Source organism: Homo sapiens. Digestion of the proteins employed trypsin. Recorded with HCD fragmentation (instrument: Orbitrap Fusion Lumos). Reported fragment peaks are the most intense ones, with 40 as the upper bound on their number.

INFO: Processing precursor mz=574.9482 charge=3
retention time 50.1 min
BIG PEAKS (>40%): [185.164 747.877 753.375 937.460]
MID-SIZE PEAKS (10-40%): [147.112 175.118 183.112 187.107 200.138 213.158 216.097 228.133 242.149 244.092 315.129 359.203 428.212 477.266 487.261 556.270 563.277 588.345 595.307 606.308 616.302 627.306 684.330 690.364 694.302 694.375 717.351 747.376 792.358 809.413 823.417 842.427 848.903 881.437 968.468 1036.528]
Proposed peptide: (cam)-ADALQAGASQFETSAAK
How sure: leaning
Other candidates: none
Peak assignments:
147.112,y1
477.266,y5
606.308,y6
753.375,y7
881.437,y8
968.468,y9
244.092,b2
315.129,b3
428.212,b4
556.270,b5
627.306,b6
684.330,b7
200.138,y2-H2O
216.097,a2